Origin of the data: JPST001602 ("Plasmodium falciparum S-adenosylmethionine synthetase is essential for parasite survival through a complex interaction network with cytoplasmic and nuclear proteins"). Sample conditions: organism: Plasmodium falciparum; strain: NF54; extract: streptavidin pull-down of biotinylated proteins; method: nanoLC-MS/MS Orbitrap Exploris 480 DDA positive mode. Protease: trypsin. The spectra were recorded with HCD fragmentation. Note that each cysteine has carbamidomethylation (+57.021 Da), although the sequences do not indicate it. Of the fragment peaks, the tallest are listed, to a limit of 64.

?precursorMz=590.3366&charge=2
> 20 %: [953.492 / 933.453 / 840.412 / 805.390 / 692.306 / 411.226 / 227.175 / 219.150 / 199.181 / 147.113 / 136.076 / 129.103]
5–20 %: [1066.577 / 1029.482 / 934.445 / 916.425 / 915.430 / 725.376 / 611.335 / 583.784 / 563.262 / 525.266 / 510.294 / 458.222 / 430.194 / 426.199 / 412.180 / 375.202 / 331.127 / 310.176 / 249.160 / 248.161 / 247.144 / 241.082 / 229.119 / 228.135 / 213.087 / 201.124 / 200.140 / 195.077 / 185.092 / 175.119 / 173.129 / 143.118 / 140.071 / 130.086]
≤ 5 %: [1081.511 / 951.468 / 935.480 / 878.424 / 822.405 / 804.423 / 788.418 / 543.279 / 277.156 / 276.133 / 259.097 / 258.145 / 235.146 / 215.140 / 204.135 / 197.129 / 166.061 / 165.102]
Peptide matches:
- ILIDNTVYTK	99%
Mods: none; Monoisotopic mass: 1178.6547 Da; Matched intensity: 60%; Cleavages seen: 9 of 9; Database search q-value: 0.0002; Measured neutral mass: 1178.659 Da; Residues whose order the peaks leave open: none
What each peak is: y1 +K at 147.11; y2 +T at 248.16; y3 +Y at 411.23; y4 +V at 510.29; y5 +T at 611.34; y6 +N at 725.38; y7 +D at 840.41; y8 +I at 953.49; y9 +L at 1066.58; b2 +IL at 227.18; y1-H2O at 129.10; y1-NH3 at 130.09; y7-H2O at 822.41; y8-H2O at 935.48; a2 at 199.18; TV-CO internal at 173.13; TV internal at 201.12; ID internal at 229.12; DNT internal at 331.13; DNTV internal at 430.19; Imm-Y at 136.08
Likely interfering peptide: VFQIEEQMR [z=2] - y1 at 175.12; b2 at 247.14; b3 at 375.20; y4 at 563.26; y5 at 692.31; y6 at 805.39